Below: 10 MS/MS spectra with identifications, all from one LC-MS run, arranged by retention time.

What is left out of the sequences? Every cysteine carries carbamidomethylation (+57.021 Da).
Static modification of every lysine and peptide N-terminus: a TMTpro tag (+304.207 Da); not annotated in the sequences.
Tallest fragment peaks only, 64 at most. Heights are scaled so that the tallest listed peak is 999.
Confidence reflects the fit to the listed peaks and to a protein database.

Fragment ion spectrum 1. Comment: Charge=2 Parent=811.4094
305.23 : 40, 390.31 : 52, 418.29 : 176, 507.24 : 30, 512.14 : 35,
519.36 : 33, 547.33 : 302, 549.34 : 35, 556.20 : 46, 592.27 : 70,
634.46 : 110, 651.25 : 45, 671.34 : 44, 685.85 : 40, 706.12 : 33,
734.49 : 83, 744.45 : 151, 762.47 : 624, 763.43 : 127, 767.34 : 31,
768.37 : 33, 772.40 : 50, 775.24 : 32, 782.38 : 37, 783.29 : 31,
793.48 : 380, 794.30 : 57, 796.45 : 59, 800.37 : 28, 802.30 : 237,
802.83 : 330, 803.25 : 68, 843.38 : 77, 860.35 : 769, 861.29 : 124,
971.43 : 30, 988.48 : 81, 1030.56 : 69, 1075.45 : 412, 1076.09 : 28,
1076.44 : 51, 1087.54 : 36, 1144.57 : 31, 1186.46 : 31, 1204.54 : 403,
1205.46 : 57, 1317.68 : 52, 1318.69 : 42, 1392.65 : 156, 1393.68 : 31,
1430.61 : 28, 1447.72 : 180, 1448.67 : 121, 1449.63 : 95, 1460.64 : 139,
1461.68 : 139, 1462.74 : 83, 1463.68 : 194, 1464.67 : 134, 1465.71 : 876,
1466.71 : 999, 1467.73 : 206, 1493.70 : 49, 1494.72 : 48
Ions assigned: {"y6": 592.27, "y9 +PGN": 860.35, "y10 +Q": 988.48, "y11 +S": 1075.45, "y12 +E": 1204.54, "b1 +L": 418.29, "b2 +E": 547.33, "b3 +S": 634.46, "b4 +Q": 762.47, "b7 +PGN": 1030.56, "b8 +G": 1087.54, "b9 +G": 1144.57, "b11 +SS": 1318.69, "b12 +E": 1447.72, "y9-NH3": 843.38, "y10-NH3": 971.43, "y12-H2O": 1186.46, "b4-H2O": 744.45, "b12-NH3": 1430.61, "a1": 390.31, "a2": 519.36, "a4": 734.49, "precursor-H2O 2+": 802.83, "y9 13C": 861.29, "y12 13C": 1205.46, "b12 13C": 1448.67}
Possible sequences:
1. LESQPGNGGSSER: 0.99
PTMs: only the fixed ones
Precursor error: +0.9 ppm
Share of listed intensity explained: 48%
Protein match: Integrin-like protein (KY5_7577, A0A291QMC9)
Protein positions: 257-269

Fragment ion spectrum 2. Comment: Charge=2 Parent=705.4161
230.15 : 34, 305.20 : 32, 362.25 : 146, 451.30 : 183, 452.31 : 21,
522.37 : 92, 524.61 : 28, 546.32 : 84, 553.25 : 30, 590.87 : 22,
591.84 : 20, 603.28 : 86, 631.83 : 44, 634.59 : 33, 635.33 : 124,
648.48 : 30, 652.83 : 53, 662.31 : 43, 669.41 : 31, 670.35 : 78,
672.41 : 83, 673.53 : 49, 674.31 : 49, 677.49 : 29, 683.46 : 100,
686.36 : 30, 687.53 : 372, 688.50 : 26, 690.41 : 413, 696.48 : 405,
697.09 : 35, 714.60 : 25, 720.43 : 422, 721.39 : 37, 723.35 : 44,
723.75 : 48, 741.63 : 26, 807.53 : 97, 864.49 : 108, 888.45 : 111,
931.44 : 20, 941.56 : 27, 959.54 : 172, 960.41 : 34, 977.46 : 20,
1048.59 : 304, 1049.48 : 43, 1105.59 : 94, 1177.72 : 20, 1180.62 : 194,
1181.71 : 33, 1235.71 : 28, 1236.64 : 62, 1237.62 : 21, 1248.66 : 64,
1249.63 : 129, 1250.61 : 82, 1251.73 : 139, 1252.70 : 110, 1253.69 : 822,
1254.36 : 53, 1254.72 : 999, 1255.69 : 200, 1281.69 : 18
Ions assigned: {"y1 +K": 451.30, "y2 +A": 522.37, "y4 +PT": 720.43, "y5 +S": 807.53, "y6 +G": 864.49, "y8 +PS": 1048.59, "b1 +G": 362.25, "b3 +PS": 546.32, "b4 +G": 603.28, "b5 +S": 690.41, "b7 +PT": 888.45, "b8 +A": 959.54, "b5-H2O": 672.41, "b8-H2O": 941.56, "precursor-H2O 2+": 696.48, "y1 13C": 452.31, "y4 13C": 721.39, "b8 13C": 960.41, "y8 13C": 1049.48}
Possible sequences:
1. GPSGSPTAK: 0.99
PTMs: only the fixed ones
Precursor error: +0.4 ppm
Share of listed intensity explained: 39%
Protein match: Alpha-1,2-mannosidase (KY5_6162c, A0A291QH95)
Protein positions: 225-233

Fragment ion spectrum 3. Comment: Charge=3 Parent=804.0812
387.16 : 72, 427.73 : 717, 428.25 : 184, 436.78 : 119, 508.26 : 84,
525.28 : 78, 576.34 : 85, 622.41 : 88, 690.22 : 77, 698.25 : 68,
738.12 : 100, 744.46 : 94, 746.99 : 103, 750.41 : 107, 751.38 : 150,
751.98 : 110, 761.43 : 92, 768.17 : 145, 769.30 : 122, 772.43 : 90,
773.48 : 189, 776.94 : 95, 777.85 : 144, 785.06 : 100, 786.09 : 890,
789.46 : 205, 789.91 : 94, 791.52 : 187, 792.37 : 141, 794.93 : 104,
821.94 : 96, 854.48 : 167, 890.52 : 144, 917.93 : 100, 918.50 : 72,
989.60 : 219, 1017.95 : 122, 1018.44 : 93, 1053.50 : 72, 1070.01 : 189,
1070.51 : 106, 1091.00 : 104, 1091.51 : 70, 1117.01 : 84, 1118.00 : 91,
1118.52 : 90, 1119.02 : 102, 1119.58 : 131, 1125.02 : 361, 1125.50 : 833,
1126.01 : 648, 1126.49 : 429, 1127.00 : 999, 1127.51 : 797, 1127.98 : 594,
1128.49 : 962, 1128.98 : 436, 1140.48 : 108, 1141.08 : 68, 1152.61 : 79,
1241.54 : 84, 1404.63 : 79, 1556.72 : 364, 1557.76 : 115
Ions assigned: {"y3 +RPR": 428.25, "y4 +P": 525.28, "y7 +SQN": 854.48, "y7 2+": 427.73, "y9 +TD": 1070.51, "y16 2+": 917.93, "y18 2+ +AE": 1017.95, "b3 +AAE": 576.34, "b4 +N": 690.22, "b5 +T": 791.52, "b6 +V": 890.52, "b7 +V": 989.60, "b8 +Y": 1152.61, "b12": 1556.72, "b17 2+": 1070.01, "b18 2+ +P": 1119.02, "y5-NH3": 622.41, "y6-NH3": 750.41, "y9-NH3": 1053.50, "y12-NH3": 1404.63, "y13-H2O 2+": 751.98, "b5-H2O": 773.48, "b12 13C": 1557.76}
Possible sequences:
1. AAENTVVYSTTDSQNPRPR: 0.99
PTMs: only the fixed ones
Precursor error: +0.4 ppm
Share of listed intensity explained: 27%
Protein match: non-specific serine/threonine protein kinase (KY5_4866, A0A291QEG9)
Protein positions: 521-539

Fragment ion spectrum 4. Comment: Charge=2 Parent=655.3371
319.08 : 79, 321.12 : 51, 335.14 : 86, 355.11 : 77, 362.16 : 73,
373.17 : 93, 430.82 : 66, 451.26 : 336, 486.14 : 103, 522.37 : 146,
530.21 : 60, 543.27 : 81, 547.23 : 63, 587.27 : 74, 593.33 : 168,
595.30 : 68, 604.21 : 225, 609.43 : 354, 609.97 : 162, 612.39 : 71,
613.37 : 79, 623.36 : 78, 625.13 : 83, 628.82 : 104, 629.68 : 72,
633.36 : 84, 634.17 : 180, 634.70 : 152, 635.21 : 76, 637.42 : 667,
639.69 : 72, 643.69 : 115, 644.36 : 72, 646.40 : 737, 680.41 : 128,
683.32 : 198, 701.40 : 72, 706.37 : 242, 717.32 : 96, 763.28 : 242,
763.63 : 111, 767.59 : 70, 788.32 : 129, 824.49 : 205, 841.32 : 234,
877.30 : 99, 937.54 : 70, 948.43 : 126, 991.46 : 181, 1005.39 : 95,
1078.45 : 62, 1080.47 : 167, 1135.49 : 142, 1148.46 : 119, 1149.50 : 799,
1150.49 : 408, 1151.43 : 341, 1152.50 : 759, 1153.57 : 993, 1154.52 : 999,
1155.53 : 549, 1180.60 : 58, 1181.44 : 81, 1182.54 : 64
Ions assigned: {"y3 +GSR": 319.08, "y5 +PM": 547.23, "y6 +G": 604.21, "y7 +I": 717.32, "y8 +C": 877.30, "y9 +A": 948.43, "b1 +G": 362.16, "b3 +AC": 593.33, "b4 +I": 706.37, "b5 +G": 763.28, "b7 +PM": 991.46, "b9 +GS": 1135.49, "y5-NH3": 530.21, "y6-NH3": 587.27, "precursor-H2O 2+": 646.40}
Possible sequences:
1. GACIGPMGSR: 0.99
PTMs: only the fixed ones
Precursor error: -0.5 ppm
Share of listed intensity explained: 20%
Protein match: Transcription termination/antitermination protein NusA (nusA, A0A291QH72)
Protein positions: 229-238

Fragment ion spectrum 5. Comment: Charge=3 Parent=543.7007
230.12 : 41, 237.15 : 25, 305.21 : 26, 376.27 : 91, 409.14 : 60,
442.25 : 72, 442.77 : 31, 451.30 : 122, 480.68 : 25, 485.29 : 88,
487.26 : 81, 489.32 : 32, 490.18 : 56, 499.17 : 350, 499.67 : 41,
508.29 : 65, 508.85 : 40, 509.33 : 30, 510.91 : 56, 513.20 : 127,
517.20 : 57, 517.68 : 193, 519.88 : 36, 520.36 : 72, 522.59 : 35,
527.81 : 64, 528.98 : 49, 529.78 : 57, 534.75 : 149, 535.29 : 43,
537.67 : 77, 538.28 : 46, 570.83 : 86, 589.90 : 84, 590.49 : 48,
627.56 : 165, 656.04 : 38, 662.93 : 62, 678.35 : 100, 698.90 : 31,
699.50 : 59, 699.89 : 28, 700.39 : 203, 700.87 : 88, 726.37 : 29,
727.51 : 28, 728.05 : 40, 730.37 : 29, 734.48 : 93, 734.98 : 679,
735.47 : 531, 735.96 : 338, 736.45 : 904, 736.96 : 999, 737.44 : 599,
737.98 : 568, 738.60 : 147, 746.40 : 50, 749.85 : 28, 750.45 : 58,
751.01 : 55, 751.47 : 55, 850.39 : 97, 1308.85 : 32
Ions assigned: {"y1 +K": 451.30, "y2 2+ +K": 442.25, "y4 2+ +GV": 520.36, "y5 2+ +T": 570.83, "y6 2+ +L": 627.56, "b1 +A": 376.27, "b2 +L": 489.32, "b3 +T": 590.49, "b5 +GV": 746.40, "b6 2+ +K": 589.90}
Possible sequences:
1. ALTGVKK: 0.90
PTMs: only the fixed ones
Precursor error: -0.2 ppm
Share of listed intensity explained: 9%
Protein match: Probable cytosol aminopeptidase (pepA, A0A291Q6F0)
Protein positions: 110-116

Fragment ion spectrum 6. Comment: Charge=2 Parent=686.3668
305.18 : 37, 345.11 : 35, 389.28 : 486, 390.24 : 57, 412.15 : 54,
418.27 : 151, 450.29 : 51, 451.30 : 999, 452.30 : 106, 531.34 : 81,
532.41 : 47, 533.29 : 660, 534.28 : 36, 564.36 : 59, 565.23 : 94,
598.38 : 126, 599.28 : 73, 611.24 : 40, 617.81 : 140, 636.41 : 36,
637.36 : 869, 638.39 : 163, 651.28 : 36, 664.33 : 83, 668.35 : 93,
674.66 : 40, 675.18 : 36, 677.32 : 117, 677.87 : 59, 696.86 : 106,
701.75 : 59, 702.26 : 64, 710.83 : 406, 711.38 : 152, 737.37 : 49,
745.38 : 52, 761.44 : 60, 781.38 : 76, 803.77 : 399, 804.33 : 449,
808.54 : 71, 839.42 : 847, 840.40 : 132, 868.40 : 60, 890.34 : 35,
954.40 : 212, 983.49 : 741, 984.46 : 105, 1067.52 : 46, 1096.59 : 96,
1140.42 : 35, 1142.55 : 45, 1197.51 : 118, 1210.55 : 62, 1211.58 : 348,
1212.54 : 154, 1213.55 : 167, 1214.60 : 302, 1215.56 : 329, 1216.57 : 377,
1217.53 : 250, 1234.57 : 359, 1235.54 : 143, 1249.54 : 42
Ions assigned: {"y3 +LTR": 389.28, "y7": 839.42, "y8 +D": 954.40, "b1 +L": 418.27, "b2 +D": 533.29, "b4 +GF": 737.37, "b5 +M": 868.40, "b6 +D": 983.49, "b7 +L": 1096.59, "b8 +T": 1197.51, "precursor-H2O 2+": 677.32, "b2 13C": 534.28, "y7 13C": 840.40, "b6 13C": 984.46}
Possible sequences:
1. LDGFMDLTR: 0.99
PTMs: only the fixed ones
Precursor error: +0.1 ppm
Share of listed intensity explained: 32%
Protein match: Histidinol-phosphatase (KY5_5334c, A0A291QFG9)
Protein positions: 176-184

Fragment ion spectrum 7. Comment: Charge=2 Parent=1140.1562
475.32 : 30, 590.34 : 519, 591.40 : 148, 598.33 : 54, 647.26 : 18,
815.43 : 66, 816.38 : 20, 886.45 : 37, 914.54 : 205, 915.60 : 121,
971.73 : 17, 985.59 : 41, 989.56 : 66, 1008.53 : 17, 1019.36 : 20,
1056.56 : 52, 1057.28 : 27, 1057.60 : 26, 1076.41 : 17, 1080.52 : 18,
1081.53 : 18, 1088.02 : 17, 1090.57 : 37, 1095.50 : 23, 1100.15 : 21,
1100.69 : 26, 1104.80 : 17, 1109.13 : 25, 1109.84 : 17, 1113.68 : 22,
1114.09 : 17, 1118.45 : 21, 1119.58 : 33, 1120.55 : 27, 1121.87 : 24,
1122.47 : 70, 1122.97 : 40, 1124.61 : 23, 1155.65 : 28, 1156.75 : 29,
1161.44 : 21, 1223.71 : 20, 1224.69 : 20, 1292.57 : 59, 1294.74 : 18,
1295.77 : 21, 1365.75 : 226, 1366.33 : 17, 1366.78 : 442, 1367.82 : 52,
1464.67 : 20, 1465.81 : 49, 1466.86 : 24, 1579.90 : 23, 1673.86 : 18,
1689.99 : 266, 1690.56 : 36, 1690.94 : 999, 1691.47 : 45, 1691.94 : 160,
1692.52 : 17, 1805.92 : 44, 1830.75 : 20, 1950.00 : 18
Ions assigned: {"y10": 985.59, "y11 +A": 1056.56, "y12 +V": 1155.65, "y14 +PI": 1365.75, "y17 +PQV": 1689.99, "b2 +GL": 475.32, "b3 +D": 590.34, "b5 +PQ": 815.43, "b6 +V": 914.54, "b8 +PI": 1124.61, "b9 +V": 1223.71, "b10 +A": 1294.74, "b12 +GN": 1465.81, "a6": 886.45, "b3 13C": 591.40, "b5 13C": 816.38, "b6 13C": 915.60, "b12 13C": 1466.86}
Possible sequences:
1. GLDPQVPIVAGNIVAAEGVR: 0.90
PTMs: only the fixed ones
Precursor error: +0.4 ppm
Share of listed intensity explained: 40%
Protein match: GMP reductase (guaB1, A0A291Q3B7)
Protein positions: 264-283

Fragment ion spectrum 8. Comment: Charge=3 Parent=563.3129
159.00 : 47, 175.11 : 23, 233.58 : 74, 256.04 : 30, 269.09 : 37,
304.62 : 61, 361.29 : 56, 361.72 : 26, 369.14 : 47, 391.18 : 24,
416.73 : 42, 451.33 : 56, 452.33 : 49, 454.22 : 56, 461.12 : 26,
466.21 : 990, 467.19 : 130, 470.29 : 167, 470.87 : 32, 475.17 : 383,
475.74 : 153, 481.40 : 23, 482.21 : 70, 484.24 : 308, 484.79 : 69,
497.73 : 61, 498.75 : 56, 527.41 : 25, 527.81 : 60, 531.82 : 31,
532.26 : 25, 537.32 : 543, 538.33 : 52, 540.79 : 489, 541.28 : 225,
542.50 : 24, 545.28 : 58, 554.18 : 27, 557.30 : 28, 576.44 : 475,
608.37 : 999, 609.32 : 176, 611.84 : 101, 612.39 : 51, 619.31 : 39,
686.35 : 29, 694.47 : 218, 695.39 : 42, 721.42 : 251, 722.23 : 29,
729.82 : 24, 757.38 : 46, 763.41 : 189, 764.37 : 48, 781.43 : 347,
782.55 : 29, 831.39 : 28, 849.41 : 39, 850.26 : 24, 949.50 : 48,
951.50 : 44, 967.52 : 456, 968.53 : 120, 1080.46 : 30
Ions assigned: {"y1 +R": 175.11, "y3 +GH": 369.14, "y4 +P": 466.21, "y5 +A": 537.32, "y6 +A": 608.37, "y6 2+": 304.62, "y7 +L": 721.42, "y7 2+": 361.29, "y8 2+ +W": 454.22, "y9 2+ +S": 497.73, "b3 +FLE": 694.47, "b4 +S": 781.43, "b5 +W": 967.52, "b5 2+": 484.24, "b6 2+ +L": 540.79, "b7 2+ +A": 576.44, "b8 2+ +A": 611.84, "b11 2+ +PGH": 757.38, "b4-H2O": 763.41, "b5-H2O": 949.50, "b6-H2O 2+": 531.82, "Imm-W": 159.00, "y4 13C": 467.19, "y5 13C": 538.33, "y6 13C": 609.32, "b3 13C": 695.39, "y7 13C": 722.23, "b4-H2O 13C": 764.37, "b4 13C": 782.55, "b5 13C": 968.53}
Possible sequences:
1. FLESWLAAPGHR: 0.99
PTMs: only the fixed ones
Precursor error: +0.1 ppm
Share of listed intensity explained: 76%
Protein match: GCN5-related N-acetyltransferase (KY5_7327, A0A291QLM1)
Protein positions: 171-182

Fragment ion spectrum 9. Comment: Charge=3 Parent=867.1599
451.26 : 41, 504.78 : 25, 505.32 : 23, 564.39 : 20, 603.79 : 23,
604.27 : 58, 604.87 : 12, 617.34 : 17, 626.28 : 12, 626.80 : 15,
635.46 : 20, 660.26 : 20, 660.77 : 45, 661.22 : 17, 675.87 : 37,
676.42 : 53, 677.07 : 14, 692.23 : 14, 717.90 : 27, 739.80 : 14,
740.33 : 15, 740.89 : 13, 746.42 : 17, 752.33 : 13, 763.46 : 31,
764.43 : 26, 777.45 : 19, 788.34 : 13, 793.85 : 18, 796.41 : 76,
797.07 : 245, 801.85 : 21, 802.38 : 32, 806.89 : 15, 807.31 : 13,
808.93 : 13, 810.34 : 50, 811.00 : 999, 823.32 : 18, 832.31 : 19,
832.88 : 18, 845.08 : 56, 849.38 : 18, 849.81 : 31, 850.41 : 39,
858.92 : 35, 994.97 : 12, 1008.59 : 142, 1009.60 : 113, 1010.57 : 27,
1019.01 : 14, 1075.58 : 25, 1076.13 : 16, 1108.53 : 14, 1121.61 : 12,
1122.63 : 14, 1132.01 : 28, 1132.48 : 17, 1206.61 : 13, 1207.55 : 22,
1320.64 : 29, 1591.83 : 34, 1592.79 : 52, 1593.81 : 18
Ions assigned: {"y1 +K": 451.26, "y2 +L": 564.39, "y6": 1008.59, "y6 2+": 504.78, "b10 2+": 675.87, "b12 +QI": 1591.83, "b12 2+": 796.41, "b13 2+ +P": 845.08, "y6 13C": 1009.60}
Possible sequences:
1. LQTLGSMSEVQIPFEALK: 0.90
PTMs: only the fixed ones
Precursor error: -0.4 ppm
Share of listed intensity explained: 18%
Protein match: Type II/IV secretion system ATP hydrolase TadA/VirB11/CpaF, TadA subfamily (KY5_5140, A0A291QF25)
Protein positions: 328-345

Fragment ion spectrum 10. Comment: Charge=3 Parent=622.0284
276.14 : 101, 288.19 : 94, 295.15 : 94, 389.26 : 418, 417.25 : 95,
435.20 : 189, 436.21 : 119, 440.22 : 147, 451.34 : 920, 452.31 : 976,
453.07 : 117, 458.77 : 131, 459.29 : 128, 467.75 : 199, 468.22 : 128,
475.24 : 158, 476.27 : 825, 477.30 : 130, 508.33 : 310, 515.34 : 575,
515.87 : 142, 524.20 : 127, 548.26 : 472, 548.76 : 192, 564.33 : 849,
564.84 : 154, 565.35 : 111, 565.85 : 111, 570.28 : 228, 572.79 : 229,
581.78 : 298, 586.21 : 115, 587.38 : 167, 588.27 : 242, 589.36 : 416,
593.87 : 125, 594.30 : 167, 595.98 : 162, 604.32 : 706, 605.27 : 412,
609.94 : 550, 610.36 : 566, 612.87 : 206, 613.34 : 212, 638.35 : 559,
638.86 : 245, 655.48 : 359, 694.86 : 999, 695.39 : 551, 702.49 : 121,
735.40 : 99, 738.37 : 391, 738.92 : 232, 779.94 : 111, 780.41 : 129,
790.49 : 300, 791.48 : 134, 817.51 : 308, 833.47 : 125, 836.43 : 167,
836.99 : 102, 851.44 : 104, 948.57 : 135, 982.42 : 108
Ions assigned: {"y2 +LR": 288.19, "y3 +T": 389.26, "y4 +S": 476.27, "y5 +L": 589.36, "y6 +L": 702.49, "y7 +D": 817.51, "b6": 833.47, "b7 2+ +T": 467.75, "b9 2+ +LD": 581.78, "b10 2+ +L": 638.35, "b11 2+ +L": 694.86, "b12 2+ +S": 738.37, "b8-H2O 2+": 515.34, "y4 13C": 477.30}
Possible sequences:
1. AGIDTATLDLLSTLR: 0.90
PTMs: only the fixed ones
Precursor error: -0.2 ppm
Share of listed intensity explained: 30%
Protein match: Transcriptional regulator, MarR family (KY5_0200c, A0A291Q145)
Protein positions: 51-65

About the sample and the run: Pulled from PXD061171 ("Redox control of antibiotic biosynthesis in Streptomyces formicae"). Sample source (organism): Streptomyces formicae. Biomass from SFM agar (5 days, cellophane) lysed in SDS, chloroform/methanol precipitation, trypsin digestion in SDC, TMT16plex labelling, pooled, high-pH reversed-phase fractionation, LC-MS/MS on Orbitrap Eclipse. Conditions of this sample: material: whole-cell biomass; medium: SFM agar; time: 5 days growth. Cleavage enzyme: trypsin. Mass spectrometer: Orbitrap Eclipse. Fragmentation method: CID. The fragment scans are low resolution (about ±0.5 m/z).